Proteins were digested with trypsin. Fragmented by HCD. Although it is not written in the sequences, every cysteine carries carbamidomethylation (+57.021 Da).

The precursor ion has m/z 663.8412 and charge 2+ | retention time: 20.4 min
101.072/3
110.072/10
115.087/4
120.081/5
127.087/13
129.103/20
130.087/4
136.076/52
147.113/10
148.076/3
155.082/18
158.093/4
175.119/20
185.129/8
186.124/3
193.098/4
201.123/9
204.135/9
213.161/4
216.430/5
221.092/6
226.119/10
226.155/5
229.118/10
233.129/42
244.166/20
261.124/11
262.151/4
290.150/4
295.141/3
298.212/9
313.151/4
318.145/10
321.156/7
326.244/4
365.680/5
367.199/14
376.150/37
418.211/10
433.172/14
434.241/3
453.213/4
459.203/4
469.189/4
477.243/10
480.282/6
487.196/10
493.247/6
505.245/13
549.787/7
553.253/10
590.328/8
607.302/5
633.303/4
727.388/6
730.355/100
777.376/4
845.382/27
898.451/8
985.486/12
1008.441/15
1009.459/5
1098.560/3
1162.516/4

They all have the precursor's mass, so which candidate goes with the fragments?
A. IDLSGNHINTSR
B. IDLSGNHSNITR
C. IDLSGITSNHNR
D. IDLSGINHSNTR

Choice A (IDLSGNHINTSR). b and y ions with a match: 12 for A, 10 for B, 8 for C and 9 for D.

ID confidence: 99%
Annotation: y1 +R at 175.119 | y2 +S at 262.151 | y4 +NT at 477.243 | y5 +I at 590.328 | y6 +H at 727.388 | y8 +GN at 898.451 | y9 +S at 985.486 | y9++ at 493.247 | y10 +L at 1098.560 | y10++ at 549.787 | y11++ +D at 607.302 | b2 +ID at 229.118 | y1-NH3 at 158.093 | a2 at 201.123 | immonium H at 110.072